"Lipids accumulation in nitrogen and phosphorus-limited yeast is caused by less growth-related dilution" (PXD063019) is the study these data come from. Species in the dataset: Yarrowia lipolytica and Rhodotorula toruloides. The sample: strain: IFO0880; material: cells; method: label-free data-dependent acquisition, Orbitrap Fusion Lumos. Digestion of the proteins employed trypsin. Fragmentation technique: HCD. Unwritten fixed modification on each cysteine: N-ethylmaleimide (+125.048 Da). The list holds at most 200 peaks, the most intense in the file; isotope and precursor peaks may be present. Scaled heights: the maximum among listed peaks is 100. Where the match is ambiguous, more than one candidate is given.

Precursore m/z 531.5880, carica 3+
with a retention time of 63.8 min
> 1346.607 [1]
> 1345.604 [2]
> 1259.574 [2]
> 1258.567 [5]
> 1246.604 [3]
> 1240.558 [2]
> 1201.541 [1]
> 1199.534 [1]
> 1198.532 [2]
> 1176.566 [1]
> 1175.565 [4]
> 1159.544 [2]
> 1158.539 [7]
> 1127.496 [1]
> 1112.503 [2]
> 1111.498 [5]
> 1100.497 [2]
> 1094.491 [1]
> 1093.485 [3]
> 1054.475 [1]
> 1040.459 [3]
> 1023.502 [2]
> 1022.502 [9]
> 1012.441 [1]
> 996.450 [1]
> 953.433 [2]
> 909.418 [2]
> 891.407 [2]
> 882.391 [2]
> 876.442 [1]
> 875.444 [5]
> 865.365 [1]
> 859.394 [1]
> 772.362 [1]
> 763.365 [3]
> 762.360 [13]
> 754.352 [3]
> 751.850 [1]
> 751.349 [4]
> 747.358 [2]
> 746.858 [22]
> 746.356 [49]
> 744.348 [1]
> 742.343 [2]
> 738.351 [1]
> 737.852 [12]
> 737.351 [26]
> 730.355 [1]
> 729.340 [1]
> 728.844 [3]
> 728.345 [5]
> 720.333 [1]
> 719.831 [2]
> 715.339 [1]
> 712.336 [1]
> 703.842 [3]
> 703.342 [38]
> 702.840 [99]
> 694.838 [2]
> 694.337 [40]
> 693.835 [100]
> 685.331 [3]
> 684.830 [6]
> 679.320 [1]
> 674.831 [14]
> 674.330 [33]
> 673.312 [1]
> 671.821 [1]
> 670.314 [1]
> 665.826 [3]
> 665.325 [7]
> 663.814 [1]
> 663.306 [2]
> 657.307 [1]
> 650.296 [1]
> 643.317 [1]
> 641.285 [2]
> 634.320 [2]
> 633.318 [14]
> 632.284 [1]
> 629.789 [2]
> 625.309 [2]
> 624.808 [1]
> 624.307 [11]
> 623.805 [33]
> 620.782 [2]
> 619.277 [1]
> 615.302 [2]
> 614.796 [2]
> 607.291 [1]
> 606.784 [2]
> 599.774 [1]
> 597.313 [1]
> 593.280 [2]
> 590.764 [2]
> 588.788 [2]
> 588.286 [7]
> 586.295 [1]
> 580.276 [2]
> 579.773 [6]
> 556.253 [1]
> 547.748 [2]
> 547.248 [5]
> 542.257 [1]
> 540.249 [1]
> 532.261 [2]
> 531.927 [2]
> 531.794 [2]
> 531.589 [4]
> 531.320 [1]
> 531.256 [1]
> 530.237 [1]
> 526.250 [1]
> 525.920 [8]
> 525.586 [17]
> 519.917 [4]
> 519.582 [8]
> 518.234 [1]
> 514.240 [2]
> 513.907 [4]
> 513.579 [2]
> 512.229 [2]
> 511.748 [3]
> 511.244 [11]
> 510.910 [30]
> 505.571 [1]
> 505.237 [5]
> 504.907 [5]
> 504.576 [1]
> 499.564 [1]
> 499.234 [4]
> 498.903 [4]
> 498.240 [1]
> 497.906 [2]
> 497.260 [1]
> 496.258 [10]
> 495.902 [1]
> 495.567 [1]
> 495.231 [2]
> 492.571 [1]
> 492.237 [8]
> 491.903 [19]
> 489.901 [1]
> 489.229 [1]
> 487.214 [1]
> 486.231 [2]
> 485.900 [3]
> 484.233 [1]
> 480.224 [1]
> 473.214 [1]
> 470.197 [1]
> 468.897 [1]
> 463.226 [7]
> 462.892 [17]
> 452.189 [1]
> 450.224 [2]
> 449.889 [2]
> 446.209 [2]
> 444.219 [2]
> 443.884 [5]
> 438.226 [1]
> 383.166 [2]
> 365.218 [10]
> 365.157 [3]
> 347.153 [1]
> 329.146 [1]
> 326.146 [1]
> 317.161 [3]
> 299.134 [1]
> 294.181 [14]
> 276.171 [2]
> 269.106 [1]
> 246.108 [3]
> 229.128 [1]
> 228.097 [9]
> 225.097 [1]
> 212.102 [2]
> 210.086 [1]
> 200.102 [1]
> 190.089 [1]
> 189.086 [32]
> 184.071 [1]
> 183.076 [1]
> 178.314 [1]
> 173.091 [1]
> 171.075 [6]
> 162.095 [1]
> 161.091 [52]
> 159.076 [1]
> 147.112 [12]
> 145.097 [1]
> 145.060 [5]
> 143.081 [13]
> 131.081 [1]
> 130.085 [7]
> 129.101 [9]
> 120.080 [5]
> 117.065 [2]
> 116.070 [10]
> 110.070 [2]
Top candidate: TSGTAH(+15.99)FLEHMAFK (99%)
Elemental formula: C71H105N19O21S; Theoretical neutral mass: 1591.7453 Da; Precursor error: -2.0 ppm; Bond coverage: 12 of 13; Measured neutral mass: 1591.742 Da; Order not shown by the fragments: H6-F7
Peak annotations: y_1 at 147.112; y_2 at 294.181; y_3 at 365.218; y_4 at 496.258; y_5 at 633.318; y_5++ at 317.161; y_6 at 762.360; y_7 at 875.444; y_7++ at 438.226; y_9 at 1175.565; y_9++ at 588.286; y_10 at 1246.604; y_10++ at 623.805; y_11++ at 674.330; y_11+++ at 449.889; y_12++ at 702.840; y_12+++ at 468.897; y_13++ at 746.356; y_13+++ at 497.906; b_2 at 189.086; b_3 at 246.108; b_4 at 347.153; b_12++ at 650.296; y_1-H2O at 129.101; y_1-NH3 at 130.085; y_2-H2O at 276.171; y_6-H2O at 744.348; y_9-NH3 at 1158.539; y_9-NH3++ at 579.773; y_10-H2O++ at 614.796; y_11-H2O++ at 665.325; y_12-H2O++ at 693.835; y_13-H2O++ at 737.351; b_2-H2O at 171.075; b_3-H2O at 228.097; b_4-H2O at 329.146; b_10-H2O++ at 540.249; b_12-H2O++ at 641.285; a_2 at 161.091; prec-H2O+++ at 525.586; prec+++ at 531.589; int(SG-CO) at 117.065; int(GT-CO) at 131.081; int(SG) at 145.060; int(TA-CO) at 145.097; int(GT) at 159.076; int(TA) at 173.091; int(AH(+15.99)) at 225.097; int(HM) at 269.106; int(TAH(+15.99)) at 326.146; int(GTAH(+15.99)) at 383.166; int(TAH(+15.99)F) at 473.214; int(HMAF) at 487.214; immonium H at 110.070; immonium F at 120.080; a_2 isotope at 162.095; b_2 isotope at 190.089; y_11+++ isotope at 450.224; y_4 isotope at 497.260; y_13+++ isotope at 498.240; prec-H2O+++ isotope at 525.920; prec-H2O+++ 2nd isotope at 526.250; prec+++ isotope at 531.927; prec+++ 2nd isotope at 532.261; y_9-NH3++ isotope at 580.276; y_9++ isotope at 588.788; y_10-H2O++ isotope at 615.302; y_10++ isotope at 624.307; y_10++ 2nd isotope at 624.808; y_5 isotope at 634.320; y_11-H2O++ isotope at 665.826; y_11++ isotope at 674.831; y_12-H2O++ isotope at 694.337; y_12-H2O++ 2nd isotope at 694.838; y_12++ isotope at 703.342; y_12++ 2nd isotope at 703.842; y_13-H2O++ isotope at 737.852; y_13-H2O++ 2nd isotope at 738.351; y_13++ isotope at 746.858; y_13++ 2nd isotope at 747.358; y_6 isotope at 763.365; y_7 isotope at 876.442; y_9-NH3 isotope at 1159.544; y_9 isotope at 1176.566